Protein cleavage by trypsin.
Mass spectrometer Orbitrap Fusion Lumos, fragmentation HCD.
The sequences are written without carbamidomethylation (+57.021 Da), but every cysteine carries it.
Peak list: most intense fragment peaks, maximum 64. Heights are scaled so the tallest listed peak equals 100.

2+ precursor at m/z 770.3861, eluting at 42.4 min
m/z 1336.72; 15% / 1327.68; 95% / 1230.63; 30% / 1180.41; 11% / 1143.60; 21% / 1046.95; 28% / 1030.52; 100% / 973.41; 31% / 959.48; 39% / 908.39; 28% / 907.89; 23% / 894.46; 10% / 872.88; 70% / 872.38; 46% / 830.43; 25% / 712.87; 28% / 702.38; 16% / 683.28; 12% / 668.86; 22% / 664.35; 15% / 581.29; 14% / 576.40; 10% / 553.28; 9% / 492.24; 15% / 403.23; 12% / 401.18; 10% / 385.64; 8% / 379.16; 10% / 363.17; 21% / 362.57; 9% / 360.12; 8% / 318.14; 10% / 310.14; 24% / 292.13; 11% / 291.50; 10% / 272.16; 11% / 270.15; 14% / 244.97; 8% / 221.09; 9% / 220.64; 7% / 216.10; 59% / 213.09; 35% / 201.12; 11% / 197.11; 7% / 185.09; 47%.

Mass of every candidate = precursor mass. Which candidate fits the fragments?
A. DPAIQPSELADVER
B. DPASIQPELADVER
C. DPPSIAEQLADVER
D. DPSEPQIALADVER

C, namely DPPSIAEQLADVER.

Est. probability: 99%
Assignments: 1030.52 y9; 1327.68 y12; 185.09 a2; 959.48 y8; 213.09 b2; 1230.63 y11; 712.87 y13^2; 830.43 y7; 310.14 b3; 1143.60 y10; 702.38 y6; 492.24 b5-18; 664.35 y12^2; 581.29 b6; 403.23 y3; 292.13 b3-18; 201.12 internal SI; 272.16 internal SIA; 379.16 b4-18